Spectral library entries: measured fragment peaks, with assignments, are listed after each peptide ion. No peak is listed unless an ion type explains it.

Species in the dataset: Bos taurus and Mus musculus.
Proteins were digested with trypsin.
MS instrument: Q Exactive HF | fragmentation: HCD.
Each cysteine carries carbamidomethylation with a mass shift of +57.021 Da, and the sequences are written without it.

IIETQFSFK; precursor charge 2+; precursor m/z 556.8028
84.081 9 imm. K-NH3
86.097 100 imm. L/I
101.071 9 imm. Q
102.056 5 imm. E
120.080 19 imm. F
129.102 17 y1-H2O
147.113 10 y1
199.180 73 a2
227.175 18 b2
277.154 9 y2-NH3
294.182 10 y2
381.211 17 y3
528.281 11 y4
757.387 18 y6
868.416 8 y7-H2O
886.433 31 y7
Confidence: 99%

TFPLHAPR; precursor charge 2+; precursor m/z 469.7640
70.066 64 imm. P
74.061 15 a1
86.097 100 imm. L/I
110.071 31 imm. H
112.087 9 imm. R-NH3
120.081 45 imm. F
158.093 10 y1-NH3
175.119 46 y1
221.128 75 a2
240.638 44 y4++
249.123 9 b2
272.171 13 y2
343.210 12 y3
345.706 34 y6++
419.241 9 y7++
480.268 48 y4
593.345 11 y5
690.404 45 y6
Confidence: 99%

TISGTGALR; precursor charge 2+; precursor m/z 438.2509
74.061 4 a1
86.097 31 imm. L/I
112.088 2 imm. R-NH3
158.093 3 y1-NH3
173.128 1 internal-IS-CO
175.119 14 y1
187.144 100 a2
197.128 1 b2-H2O
201.123 8 internal-IS
215.139 12 b2
242.149 2 internal-GAL
271.176 3 y2-NH3
287.135 1 internal-GTGA
288.205 1 y2
303.127 1 internal-SGTG
322.180 2 y7-H2O++
416.261 3 y4
517.310 1 y5
574.333 6 y6
643.352 2 y7-H2O
661.361 34 y7
Confidence: 99%

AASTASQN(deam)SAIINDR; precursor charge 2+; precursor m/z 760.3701
115.087 24 a2
143.082 27 b2
159.076 11 internal-AS
173.093 11 internal-TA
175.119 51 y1
212.104 19 b3-H2O
216.099 17 internal-SQ
290.143 11 y2
313.150 23 b4-H2O
384.187 13 b5-H2O
404.189 38 y3
517.275 56 y4
630.357 30 y5
701.387 18 y6
788.423 88 y7
903.450 77 y8
1014.499 19 y9-NH3
1031.498 29 y9
1118.548 100 y10
1189.574 46 y11
Confidence: 99%

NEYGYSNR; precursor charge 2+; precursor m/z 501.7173
84.045 15 imm. E-H2O
102.056 34 imm. E
136.076 78 imm. Y
175.119 54 y1
216.098 93 a2
226.083 36 b2-H2O
244.093 52 b2
359.166 12 y3-NH3
376.193 23 y3
539.259 16 y4
596.280 100 y5
759.338 64 y6
Confidence: 99%

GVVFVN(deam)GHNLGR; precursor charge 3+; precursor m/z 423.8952
110.071 29 imm. H
120.081 72 imm. F
129.102 100 a2
157.097 22 b2
175.119 38 y1
219.149 59 internal-VF-CO
232.141 6 y2
247.144 18 internal-VF
298.666 16 y5++
310.116 5 internal-N(deam)GH
327.178 11 y6++
345.224 10 y3
376.180 8 y7-NH3++
384.691 31 y7++
459.268 21 y4
596.327 7 y5
617.326 10 b6
653.345 20 y6
768.375 55 y7
867.449 14 y8
Confidence: 99%